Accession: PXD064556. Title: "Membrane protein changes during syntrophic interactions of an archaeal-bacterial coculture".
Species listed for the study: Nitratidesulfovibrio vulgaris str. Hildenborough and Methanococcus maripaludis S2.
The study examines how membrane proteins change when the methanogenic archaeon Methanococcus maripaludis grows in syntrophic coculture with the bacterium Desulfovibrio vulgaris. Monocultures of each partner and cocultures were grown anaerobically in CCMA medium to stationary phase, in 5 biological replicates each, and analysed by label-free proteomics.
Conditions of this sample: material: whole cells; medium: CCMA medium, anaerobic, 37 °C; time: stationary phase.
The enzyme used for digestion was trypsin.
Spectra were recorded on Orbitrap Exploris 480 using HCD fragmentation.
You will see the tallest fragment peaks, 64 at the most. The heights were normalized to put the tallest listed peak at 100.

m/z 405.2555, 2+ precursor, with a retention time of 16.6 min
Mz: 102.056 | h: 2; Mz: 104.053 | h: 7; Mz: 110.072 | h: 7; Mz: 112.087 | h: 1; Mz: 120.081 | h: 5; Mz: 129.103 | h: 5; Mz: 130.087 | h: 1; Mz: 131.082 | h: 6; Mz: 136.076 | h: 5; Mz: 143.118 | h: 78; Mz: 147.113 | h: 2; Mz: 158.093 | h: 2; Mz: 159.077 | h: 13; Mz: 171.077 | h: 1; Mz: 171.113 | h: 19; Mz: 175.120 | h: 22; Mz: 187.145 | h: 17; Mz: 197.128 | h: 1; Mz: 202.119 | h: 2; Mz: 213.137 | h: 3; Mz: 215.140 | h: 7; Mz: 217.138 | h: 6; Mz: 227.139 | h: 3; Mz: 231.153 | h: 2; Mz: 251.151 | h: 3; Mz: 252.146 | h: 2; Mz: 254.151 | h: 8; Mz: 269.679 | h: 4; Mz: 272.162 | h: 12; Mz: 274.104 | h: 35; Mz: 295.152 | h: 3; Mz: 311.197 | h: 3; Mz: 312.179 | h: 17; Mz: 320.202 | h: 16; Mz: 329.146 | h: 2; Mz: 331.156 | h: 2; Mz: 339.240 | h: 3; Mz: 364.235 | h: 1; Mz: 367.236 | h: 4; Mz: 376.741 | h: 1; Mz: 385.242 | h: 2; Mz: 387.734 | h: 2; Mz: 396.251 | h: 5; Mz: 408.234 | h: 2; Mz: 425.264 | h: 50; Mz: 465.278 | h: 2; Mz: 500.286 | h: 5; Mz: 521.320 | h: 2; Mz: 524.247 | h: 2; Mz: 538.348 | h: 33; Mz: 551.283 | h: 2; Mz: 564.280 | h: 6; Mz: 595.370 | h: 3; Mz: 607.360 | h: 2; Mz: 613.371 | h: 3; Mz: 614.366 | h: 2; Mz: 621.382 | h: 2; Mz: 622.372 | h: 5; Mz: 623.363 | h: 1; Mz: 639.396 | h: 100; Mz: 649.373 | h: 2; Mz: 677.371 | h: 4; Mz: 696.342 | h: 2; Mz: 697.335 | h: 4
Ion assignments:
639.396: y5
143.118: a2
425.264: y3
538.348: y4
175.120: y1
171.113: b2
312.179: y2
187.145: int. IT-28
320.202: y5^2
272.162: b3
254.151: b3-18
110.072: H immonium
215.140: int. IT
396.251: precursor-18^2
622.372: y5-17
367.236: b4-18
269.679: y4^2
295.152: y2-17
251.151: int. LH
311.197: y5-18^2
621.382: y5-18
408.234: y3-17
385.242: b4
158.093: y1-17
521.320: y4-17
197.128: int. IT-18
112.087: R-17 immonium
364.235: int. LLH
376.741: y6^2
Peptide candidates:
1. GITLLHR: 99%
Modifications: none
Elemental formula: C36H64N12O9
Calculated monoisotopic mass: 808.4919 Da
Mass error: +5.6 ppm
Intensity explained: 74%
Cleavages seen: 6 of 6
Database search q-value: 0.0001
Precursor neutral mass: 808.496 Da